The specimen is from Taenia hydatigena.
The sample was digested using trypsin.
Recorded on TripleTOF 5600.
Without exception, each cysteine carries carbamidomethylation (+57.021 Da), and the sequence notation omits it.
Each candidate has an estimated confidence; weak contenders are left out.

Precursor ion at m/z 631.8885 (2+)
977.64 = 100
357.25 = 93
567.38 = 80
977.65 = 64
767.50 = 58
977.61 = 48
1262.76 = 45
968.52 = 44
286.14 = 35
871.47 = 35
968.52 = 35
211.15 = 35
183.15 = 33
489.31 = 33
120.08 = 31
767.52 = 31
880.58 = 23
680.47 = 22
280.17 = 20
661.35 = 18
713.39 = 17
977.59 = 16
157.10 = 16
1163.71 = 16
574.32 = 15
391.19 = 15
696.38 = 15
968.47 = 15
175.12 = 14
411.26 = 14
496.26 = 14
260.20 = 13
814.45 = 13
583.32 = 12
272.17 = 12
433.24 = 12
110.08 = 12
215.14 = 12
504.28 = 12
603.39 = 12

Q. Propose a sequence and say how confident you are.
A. VGEPLSIPIPIK (confidence 99%)

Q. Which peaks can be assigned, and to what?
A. y2 +IK = 260.20; y3 +P = 357.25; y5 +PI = 567.38; y6 +I = 680.47; y7 +S = 767.50; y8 +L = 880.58; y9 +P = 977.64; y11 +GE = 1163.71; b3 +VGE = 286.14; b7 = 696.38; prec = 1262.76

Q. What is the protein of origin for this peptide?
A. non-specific serine/threonine protein kinase (A0A0R3W2S9, Taenia asiatica), residues 1561 to 1572; the same sequence is also encoded elsewhere (other genes: 1).

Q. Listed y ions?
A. y2, y3, y5, y6, y7, y8, y9 and y11.